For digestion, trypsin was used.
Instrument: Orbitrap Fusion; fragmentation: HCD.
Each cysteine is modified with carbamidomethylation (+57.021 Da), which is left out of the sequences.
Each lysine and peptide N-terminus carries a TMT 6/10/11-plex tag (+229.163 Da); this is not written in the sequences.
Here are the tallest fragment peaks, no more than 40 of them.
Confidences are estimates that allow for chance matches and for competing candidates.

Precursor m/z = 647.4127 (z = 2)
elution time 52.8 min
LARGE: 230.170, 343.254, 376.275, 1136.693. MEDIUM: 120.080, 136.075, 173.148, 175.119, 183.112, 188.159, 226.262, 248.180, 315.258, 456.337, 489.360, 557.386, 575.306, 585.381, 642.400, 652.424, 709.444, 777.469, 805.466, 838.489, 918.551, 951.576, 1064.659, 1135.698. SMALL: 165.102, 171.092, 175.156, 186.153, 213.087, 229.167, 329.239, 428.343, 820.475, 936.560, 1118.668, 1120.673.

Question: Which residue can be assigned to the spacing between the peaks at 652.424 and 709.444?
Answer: The interval measures 57.020 and matches glycine (G), residue mass 57.021.

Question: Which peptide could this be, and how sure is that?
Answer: LLEGYLK (0.99)

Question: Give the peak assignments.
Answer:
136.075 → immonium Y
230.170 → cleaved tag
315.258 → a1
343.254 → b1
376.275 → y1
428.343 → a2
456.337 → b2
489.360 → y2
557.386 → a3
585.381 → b3
642.400 → b4
652.424 → y3
709.444 → y4
777.469 → a5
805.466 → b5
820.475 → y5-H2O
838.489 → y5
918.551 → b6
951.576 → y6

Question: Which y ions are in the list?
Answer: y1, y2, y3, y4, y5 and y6.

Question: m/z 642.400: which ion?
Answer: m/z 642.400 corresponds to b4, i.e. the first 4 residues (LLEG), charge 1+.